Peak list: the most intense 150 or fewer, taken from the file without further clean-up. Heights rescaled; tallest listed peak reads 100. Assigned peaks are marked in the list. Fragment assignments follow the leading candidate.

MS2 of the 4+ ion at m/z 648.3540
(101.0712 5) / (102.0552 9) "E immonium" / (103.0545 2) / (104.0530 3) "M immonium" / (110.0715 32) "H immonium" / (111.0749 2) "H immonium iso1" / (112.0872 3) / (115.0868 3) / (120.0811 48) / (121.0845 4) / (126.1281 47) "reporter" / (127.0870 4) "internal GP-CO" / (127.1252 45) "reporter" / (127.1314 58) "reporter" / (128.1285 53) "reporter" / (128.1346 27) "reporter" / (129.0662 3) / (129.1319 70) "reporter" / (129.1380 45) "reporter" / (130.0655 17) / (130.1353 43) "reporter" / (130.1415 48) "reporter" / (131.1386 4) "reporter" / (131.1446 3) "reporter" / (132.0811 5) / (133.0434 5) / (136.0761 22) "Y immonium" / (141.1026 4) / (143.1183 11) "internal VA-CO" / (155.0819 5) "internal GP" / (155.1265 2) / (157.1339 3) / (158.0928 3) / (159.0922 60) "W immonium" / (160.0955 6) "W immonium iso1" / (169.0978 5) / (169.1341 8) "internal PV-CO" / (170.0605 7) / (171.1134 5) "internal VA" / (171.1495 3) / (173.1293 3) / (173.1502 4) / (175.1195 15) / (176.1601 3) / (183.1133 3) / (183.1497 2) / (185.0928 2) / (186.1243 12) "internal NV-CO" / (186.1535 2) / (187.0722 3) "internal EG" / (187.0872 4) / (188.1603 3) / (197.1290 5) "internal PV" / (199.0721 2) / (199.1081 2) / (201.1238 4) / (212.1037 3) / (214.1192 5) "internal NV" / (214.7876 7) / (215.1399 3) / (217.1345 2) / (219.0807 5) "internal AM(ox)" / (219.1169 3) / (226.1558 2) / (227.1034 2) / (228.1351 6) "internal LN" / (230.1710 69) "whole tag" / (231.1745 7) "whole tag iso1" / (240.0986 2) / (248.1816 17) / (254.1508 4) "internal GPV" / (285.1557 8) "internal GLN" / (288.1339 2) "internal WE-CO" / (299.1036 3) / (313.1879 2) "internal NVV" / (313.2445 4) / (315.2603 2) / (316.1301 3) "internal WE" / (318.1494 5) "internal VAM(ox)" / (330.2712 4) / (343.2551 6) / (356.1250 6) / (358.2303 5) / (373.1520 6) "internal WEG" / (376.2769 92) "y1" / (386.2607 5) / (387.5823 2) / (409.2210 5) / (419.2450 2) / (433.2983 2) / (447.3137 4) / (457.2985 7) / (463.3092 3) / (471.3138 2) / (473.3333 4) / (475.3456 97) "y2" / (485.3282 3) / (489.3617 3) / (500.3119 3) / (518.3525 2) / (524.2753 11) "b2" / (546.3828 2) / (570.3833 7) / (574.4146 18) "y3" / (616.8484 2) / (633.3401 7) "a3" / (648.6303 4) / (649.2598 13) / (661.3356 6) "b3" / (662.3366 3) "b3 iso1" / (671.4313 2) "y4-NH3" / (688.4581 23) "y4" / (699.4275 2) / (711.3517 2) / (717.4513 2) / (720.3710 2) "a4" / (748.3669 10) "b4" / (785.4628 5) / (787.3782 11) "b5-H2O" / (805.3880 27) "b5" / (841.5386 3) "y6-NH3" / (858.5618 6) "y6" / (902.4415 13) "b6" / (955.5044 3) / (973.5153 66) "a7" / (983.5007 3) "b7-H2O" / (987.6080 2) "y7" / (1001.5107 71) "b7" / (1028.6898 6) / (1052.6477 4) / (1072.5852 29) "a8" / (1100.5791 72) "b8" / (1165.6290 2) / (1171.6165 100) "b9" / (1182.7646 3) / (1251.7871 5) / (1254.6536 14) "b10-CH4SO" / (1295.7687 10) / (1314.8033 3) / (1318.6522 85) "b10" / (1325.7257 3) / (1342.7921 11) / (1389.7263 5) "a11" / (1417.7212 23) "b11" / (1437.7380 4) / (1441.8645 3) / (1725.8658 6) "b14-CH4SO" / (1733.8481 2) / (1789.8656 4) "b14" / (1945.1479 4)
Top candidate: (tmt)-YMHSGPVVAM(ox)VWEGLNVVK(tmt) [confident]
Modified residues: a TMT 6/10/11-plex tag on the N-terminus, oxidation on M10 and a TMT 6/10/11-plex tag on K19
Chemical formula: C113[13C]8H190N26[15N]2O30S2
Mass error: +0.6 ppm
Explained intensity: 80%
Neutral mass: 2589.387 Da

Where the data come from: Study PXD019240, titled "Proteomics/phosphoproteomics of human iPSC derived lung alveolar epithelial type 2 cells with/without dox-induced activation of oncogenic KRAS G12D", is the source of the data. The sample was prepared from Homo sapiens. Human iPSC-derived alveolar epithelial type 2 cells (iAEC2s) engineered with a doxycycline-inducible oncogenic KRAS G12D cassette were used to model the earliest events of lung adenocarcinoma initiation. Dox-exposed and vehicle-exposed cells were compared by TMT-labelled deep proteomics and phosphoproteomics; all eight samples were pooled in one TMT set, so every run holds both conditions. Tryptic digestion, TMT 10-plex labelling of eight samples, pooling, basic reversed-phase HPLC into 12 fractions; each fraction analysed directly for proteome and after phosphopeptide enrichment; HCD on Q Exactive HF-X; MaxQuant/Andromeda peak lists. Recorded for this sample: strain: iPSC line with NKX2-1 GFP and SFTPC tdTomato reporters; material: iPSC-derived alveolar epithelial type 2 cells; genotype: doxycycline-inducible KRAS G12D in AAVS1; extract: whole proteome; tmt mix: doxycycline vs vehicle. Digestion of the proteins employed trypsin. The peptides were measured on Q Exactive HF-X. Peaks come from MaxQuant's processed lists, in which most multiply charged fragments are given as 1+.